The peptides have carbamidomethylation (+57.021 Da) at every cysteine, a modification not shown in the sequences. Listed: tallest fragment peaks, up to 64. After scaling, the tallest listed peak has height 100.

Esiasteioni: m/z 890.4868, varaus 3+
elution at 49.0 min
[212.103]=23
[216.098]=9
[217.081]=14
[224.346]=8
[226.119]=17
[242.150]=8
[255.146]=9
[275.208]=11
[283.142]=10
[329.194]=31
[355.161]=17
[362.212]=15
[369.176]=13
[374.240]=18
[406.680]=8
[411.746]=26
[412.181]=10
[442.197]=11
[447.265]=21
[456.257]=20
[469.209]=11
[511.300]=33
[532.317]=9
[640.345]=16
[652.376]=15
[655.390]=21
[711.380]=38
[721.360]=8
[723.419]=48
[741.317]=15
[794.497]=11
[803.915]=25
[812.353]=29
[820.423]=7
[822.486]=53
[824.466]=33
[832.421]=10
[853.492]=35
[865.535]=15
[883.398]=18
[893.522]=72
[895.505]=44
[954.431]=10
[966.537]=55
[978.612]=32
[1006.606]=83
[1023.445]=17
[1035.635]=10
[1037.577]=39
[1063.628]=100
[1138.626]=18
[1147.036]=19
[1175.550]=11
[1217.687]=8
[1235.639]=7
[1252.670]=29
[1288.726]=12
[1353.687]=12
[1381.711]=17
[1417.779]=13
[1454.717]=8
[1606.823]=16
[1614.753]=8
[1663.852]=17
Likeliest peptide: RIGEPVAVALGPGAENTAAALAEHGAVK
Chance of being right: 99%
Modifications: none | Chemical formula: C116H193N35O37 | Calculated mass: 2668.4297 Da | Precursor mass error: +3.3 ppm | Share of listed intensity explained: 72% | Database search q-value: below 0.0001 | Precursor neutral mass: 2668.439 Da | Residues whose order the peaks leave open: R1-E4, P5-V6, P12-A14, G25-K28
Fragment annotation:
[212.103]=23 = GPG internal
[216.098]=9 = NT internal
[217.081]=14 = unknown
[224.346]=8 = unknown
[226.119]=17 = PGA internal
[242.150]=8 = AVA internal
[255.146]=9 = unknown
[275.208]=11 = unknown
[283.142]=10 = GPGA internal
[329.194]=31 = unknown
[355.161]=17 = PGAE internal
[362.212]=15 = b(7)²⁺
[369.176]=13 = unknown
[374.240]=18 = y(4)
[406.680]=8 = unknown
[411.746]=26 = b(8)²⁺
[412.181]=10 = unknown
[442.197]=11 = unknown
[447.265]=21 = b(9)²⁺
[456.257]=20 = b(4)
[469.209]=11 = unknown
[511.300]=33 = y(5)
[532.317]=9 = b(11)²⁺
[640.345]=16 = y(6)
[652.376]=15 = b(6)
[655.390]=21 = unknown
[711.380]=38 = y(7)
[721.360]=8 = unknown
[723.419]=48 = b(7)
[741.317]=15 = unknown
[794.497]=11 = unknown
[803.915]=25 = y(17)²⁺
[812.353]=29 = unknown
[820.423]=7 = unknown
[822.486]=53 = b(8)
[824.466]=33 = y(8)
[832.421]=10 = y(18)²⁺
[853.492]=35 = unknown
[865.535]=15 = unknown
[883.398]=18 = unknown
[893.522]=72 = b(9)
[895.505]=44 = y(9)
[954.431]=10 = unknown
[966.537]=55 = y(10)
[978.612]=32 = a(10)
[1006.606]=83 = b(10)
[1023.445]=17 = unknown
[1035.635]=10 = a(11)
[1037.577]=39 = y(11)
[1063.628]=100 = b(11)
[1138.626]=18 = y(12)
[1147.036]=19 = unknown
[1175.550]=11 = unknown
[1217.687]=8 = unknown
[1235.639]=7 = y(13)-NH3
[1252.670]=29 = y(13)
[1288.726]=12 = unknown
[1353.687]=12 = unknown
[1381.711]=17 = y(14)
[1417.779]=13 = b(15)
[1454.717]=8 = unknown
[1606.823]=16 = y(17)
[1614.753]=8 = unknown
[1663.852]=17 = y(18)
Apparently also in the isolation window: STHAGSEAAAASVEPGVDYFCTGPCWPTPTKPGR [z=4] - y(3) 329.194, y(6) 655.390, b(8) 741.317, b(9) 812.353, y(8) 853.492, b(10) 883.398, b(11) 954.431, y(13) 1454.717, y(14) 1614.753

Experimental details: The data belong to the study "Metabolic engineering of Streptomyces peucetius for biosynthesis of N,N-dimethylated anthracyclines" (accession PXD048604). The material is from Streptomyces peucetius subsp. caesius. Protease: trypsin. Fragmentation was carried out by HCD, with Q Exactive HF as the instrument.